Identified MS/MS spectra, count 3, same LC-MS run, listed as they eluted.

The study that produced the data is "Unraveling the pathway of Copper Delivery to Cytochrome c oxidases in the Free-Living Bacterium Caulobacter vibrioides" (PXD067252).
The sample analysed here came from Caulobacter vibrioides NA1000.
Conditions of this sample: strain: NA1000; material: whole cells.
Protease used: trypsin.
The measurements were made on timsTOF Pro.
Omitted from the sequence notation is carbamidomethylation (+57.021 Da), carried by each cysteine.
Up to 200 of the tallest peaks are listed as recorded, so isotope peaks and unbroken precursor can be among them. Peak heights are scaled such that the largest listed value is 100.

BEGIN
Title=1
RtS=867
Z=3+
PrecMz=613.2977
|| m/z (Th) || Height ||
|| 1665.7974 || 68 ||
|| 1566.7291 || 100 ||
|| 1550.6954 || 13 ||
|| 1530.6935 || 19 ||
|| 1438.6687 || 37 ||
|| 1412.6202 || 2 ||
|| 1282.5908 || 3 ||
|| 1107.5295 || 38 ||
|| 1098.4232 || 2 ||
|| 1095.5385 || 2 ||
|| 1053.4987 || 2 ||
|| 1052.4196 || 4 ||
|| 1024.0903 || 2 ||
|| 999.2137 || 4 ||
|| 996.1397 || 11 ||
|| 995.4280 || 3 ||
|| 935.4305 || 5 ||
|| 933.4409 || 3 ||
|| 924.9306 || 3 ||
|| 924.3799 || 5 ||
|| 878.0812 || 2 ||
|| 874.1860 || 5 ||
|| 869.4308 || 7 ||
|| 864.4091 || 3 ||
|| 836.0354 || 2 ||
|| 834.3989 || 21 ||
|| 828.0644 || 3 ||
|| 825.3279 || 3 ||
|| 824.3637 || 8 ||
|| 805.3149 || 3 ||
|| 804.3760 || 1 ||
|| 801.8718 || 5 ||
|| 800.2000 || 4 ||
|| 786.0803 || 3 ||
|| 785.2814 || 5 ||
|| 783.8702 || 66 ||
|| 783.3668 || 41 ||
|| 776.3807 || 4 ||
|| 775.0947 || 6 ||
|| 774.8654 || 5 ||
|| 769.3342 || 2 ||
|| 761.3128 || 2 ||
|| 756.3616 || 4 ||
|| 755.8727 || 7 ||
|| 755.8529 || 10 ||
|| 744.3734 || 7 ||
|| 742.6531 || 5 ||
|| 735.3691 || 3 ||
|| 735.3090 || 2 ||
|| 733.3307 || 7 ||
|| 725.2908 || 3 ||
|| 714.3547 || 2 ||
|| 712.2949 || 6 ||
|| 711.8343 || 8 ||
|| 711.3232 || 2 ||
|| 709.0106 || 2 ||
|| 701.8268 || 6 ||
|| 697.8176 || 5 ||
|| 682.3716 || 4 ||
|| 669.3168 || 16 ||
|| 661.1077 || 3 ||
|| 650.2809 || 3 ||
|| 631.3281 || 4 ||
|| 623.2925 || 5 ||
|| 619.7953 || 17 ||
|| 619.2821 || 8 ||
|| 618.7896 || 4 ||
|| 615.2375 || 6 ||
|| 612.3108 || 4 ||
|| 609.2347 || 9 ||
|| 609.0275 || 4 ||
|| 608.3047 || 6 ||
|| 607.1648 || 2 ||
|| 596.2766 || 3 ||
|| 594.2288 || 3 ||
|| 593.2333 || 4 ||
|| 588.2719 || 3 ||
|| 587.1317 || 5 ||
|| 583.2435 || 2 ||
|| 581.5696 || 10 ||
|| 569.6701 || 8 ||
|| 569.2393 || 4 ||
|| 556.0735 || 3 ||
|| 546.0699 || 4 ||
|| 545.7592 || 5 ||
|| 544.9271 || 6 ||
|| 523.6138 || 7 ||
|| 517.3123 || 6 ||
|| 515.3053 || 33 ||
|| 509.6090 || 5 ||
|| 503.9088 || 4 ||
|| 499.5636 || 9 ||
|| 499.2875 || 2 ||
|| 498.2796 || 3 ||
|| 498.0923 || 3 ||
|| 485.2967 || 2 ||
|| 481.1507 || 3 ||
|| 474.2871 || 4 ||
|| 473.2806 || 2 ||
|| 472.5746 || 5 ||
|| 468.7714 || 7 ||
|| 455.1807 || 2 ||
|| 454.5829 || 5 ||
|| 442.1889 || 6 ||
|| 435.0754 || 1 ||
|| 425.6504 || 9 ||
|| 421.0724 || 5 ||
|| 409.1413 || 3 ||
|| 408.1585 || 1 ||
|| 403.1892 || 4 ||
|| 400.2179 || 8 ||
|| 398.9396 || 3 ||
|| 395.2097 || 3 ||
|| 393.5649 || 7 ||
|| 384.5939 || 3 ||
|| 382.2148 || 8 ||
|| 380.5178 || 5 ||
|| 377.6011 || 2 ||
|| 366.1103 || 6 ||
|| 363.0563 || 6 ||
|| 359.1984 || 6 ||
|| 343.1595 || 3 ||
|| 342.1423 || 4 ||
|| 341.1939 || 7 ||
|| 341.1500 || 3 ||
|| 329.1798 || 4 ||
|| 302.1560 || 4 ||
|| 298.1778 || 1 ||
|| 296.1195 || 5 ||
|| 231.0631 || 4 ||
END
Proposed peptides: {"TAVGATTEPEHGGDPSRR": "99%"}
Share of listed intensity explained: 42%; Termini: one end was not made by the enzyme
Interpreted peaks: 515.3053 -> y4 | 744.3734 -> y7 | 1107.5295 -> y10 | 618.7896 -> y11++ | 669.3168 -> y12++ | 1438.6687 -> y13 | 1566.7291 -> y15 | 783.8702 -> y15++ | 1665.7974 -> y16 | 329.1798 -> b4 | 400.2179 -> b5 | 498.2796 -> y4-NH3 | 864.4091 -> y8-NH3 | 545.7592 -> y10-NH3++ | 711.3232 -> y13-NH3++ | 774.8654 -> y15-H2O++ | 341.1939 -> PSR internal | 593.2333 -> PEHGGD internal

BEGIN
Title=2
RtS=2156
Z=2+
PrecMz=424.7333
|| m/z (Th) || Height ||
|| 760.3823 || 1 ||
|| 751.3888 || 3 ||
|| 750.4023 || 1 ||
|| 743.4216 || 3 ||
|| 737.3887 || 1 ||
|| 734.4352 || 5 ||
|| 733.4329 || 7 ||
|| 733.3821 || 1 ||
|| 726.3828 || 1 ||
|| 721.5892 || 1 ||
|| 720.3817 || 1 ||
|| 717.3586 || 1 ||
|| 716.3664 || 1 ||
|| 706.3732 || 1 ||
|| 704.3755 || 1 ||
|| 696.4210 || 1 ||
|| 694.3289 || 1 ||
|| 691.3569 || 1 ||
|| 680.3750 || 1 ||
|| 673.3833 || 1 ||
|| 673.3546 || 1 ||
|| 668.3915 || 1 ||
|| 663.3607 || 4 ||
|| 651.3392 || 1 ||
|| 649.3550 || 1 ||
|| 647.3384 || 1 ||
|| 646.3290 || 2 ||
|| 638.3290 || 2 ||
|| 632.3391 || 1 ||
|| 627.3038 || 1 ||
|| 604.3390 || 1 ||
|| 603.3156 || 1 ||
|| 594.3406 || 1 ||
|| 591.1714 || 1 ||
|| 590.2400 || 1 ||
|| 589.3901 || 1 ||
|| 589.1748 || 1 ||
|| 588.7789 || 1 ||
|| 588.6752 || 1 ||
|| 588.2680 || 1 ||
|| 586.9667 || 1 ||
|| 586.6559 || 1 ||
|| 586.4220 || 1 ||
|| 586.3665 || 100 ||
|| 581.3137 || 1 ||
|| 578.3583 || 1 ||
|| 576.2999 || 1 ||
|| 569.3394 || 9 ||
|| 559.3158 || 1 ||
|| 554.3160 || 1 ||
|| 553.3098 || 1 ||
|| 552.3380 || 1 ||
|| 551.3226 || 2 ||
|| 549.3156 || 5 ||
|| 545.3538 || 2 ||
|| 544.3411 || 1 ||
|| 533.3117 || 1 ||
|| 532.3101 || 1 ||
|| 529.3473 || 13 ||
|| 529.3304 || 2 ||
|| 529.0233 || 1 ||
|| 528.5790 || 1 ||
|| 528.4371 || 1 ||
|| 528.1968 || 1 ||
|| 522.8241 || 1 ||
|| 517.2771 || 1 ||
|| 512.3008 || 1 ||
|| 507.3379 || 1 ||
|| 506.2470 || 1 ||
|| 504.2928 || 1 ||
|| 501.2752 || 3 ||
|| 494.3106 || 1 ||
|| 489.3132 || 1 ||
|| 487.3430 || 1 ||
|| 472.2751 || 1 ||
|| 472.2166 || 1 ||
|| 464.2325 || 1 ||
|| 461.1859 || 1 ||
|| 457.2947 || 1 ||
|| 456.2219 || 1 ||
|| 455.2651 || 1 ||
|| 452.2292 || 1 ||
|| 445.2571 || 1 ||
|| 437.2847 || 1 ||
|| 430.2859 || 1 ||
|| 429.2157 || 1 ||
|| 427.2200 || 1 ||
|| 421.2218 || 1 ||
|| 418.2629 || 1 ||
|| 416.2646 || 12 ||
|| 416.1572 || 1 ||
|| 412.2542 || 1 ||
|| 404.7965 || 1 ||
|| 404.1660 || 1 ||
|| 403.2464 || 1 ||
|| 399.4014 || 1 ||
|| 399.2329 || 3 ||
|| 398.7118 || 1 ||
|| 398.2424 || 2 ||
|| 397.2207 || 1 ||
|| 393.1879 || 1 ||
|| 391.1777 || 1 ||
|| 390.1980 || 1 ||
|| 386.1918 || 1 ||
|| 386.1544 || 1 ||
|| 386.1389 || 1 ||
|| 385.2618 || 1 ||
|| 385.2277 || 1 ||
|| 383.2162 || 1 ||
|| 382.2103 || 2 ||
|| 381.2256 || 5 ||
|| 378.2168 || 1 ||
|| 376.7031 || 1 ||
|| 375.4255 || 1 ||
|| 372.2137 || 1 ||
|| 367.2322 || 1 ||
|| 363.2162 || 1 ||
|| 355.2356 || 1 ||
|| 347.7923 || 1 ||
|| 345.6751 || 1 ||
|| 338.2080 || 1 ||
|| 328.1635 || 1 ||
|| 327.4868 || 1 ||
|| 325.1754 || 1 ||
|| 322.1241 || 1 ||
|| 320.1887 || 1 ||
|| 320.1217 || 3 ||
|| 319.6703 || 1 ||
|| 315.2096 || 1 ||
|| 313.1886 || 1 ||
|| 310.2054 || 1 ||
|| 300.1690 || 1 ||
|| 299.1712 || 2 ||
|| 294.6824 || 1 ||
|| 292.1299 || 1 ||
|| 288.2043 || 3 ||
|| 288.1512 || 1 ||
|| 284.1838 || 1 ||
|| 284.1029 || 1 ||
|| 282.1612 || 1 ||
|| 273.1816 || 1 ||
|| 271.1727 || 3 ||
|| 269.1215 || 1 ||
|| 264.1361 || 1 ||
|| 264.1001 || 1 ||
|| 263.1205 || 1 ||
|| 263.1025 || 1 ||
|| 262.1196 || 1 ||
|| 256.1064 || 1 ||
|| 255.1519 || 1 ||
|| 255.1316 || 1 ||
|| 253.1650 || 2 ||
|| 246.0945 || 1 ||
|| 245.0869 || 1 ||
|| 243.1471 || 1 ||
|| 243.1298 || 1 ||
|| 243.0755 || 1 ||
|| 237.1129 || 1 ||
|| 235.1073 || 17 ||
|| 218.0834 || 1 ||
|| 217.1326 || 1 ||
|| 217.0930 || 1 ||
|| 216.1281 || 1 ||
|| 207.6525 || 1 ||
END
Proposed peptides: {"DFGLQLR": "99%"}
Share of listed intensity explained: 60%; Termini: one end was not made by the enzyme
Interpreted peaks: 288.2043 -> y2 | 416.2646 -> y3 | 529.3473 -> y4 | 586.3665 -> y5 | 733.4329 -> y6 | 263.1025 -> b2 | 320.1217 -> b3 | 271.1727 -> y2-NH3 | 399.2329 -> y3-NH3 | 569.3394 -> y5-NH3 | 235.1073 -> a2 | 292.1299 -> a3 | 299.1712 -> GLQ internal | 355.2356 -> LQL internal | 412.2542 -> GLQL internal | 734.4352 -> y6 iso1

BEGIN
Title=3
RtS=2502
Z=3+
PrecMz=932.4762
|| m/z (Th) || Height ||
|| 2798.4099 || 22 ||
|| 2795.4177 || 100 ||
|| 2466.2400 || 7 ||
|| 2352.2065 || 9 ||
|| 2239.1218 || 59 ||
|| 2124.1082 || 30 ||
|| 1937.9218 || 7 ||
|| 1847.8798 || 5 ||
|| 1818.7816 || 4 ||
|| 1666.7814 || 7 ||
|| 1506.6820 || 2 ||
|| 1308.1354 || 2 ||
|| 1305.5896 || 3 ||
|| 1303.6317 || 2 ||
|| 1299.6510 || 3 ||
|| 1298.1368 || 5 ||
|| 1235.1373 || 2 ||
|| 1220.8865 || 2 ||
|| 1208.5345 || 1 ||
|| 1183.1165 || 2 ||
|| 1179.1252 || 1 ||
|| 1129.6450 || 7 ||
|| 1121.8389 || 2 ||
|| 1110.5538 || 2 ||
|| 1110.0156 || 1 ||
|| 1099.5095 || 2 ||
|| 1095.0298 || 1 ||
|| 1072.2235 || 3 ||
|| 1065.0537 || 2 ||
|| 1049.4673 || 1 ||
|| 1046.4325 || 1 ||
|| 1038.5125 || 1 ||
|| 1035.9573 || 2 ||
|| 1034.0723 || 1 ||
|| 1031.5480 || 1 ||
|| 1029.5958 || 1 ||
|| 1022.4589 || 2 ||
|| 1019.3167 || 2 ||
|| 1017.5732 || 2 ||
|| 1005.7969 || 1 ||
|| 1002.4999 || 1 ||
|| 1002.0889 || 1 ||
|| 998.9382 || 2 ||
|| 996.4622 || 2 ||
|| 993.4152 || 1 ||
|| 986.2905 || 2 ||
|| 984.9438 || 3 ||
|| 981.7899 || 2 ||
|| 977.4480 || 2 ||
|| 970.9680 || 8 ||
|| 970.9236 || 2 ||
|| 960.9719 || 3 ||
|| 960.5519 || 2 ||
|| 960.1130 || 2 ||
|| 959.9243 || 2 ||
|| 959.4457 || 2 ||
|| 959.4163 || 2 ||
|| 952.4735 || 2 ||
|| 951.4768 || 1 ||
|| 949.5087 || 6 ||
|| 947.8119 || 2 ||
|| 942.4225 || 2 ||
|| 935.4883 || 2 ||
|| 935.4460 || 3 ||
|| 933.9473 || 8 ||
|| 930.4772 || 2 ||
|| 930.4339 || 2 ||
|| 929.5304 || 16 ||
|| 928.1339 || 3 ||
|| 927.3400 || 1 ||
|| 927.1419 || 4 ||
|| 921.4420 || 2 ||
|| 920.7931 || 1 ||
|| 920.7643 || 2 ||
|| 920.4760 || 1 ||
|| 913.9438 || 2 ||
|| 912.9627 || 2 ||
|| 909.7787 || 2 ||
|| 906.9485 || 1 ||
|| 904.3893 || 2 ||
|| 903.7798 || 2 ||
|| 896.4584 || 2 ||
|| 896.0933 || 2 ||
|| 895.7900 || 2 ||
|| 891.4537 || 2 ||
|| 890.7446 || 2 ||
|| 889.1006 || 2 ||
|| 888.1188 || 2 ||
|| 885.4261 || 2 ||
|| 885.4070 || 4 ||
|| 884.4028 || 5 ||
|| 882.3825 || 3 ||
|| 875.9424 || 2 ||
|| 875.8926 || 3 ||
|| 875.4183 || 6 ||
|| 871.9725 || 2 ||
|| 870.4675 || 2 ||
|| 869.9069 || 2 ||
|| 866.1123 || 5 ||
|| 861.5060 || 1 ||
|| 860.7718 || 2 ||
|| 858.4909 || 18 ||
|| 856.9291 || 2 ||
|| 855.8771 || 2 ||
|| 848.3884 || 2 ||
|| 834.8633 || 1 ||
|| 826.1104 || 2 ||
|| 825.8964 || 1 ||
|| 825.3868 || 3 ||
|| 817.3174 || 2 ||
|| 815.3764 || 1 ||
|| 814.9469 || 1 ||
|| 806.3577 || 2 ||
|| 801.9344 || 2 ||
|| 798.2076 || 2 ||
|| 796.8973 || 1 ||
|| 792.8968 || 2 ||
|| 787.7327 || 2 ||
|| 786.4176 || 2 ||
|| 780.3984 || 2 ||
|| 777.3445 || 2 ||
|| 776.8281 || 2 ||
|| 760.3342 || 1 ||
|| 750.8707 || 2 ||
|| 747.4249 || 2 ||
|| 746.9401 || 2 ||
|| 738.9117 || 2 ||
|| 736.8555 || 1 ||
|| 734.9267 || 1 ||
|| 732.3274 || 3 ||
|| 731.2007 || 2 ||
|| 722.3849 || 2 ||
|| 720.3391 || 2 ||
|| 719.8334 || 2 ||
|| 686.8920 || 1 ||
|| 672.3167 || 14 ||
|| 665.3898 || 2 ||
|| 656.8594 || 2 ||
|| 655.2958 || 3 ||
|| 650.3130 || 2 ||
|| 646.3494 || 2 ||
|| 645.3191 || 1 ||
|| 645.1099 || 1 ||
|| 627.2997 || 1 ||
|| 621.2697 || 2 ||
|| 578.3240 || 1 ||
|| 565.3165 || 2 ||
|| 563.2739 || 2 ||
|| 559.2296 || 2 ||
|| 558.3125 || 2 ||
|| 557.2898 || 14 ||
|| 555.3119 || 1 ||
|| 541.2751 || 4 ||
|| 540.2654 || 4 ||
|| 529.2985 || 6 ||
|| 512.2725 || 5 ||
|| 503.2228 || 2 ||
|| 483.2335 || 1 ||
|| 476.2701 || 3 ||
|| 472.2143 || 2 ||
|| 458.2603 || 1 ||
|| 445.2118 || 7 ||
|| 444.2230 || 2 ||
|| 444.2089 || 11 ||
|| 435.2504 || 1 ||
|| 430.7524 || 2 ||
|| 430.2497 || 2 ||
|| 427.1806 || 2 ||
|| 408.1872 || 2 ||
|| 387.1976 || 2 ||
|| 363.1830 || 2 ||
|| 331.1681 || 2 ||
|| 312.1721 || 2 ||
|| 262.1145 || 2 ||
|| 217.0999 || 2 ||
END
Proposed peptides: {"SIENIDPMGVHTGDSITVAPALTLTDK": "99%"}
Share of listed intensity explained: 53%; Termini: one end was not made by the enzyme
Interpreted peaks: 363.1830 -> y3 | 476.2701 -> y4 | 858.4909 -> y8 | 929.5304 -> y9 | 1129.6450 -> y11 | 565.3165 -> y11++ | 665.3898 -> y13++ | 801.9344 -> y16++ | 870.4675 -> y17++ | 2124.1082 -> y21 | 2239.1218 -> y22 | 2352.2065 -> y23 | 2466.2400 -> y24 | 1298.1368 -> y25++ | 444.2089 -> b4 | 557.2898 -> b5 | 672.3167 -> b6 | 777.3445 -> b15++ | 1666.7814 -> b16 | 884.4028 -> b17++ | 1937.9218 -> b19 | 458.2603 -> y4-H2O | 656.8594 -> y13-NH3++ | 427.1806 -> b4-NH3 | 540.2654 -> b5-NH3 | 655.2958 -> b6-NH3 | 825.3868 -> b16-NH3++ | 875.4183 -> b17-H2O++ | 875.8926 -> b17-NH3++ | 529.2985 -> a5 | 2795.4177 -> p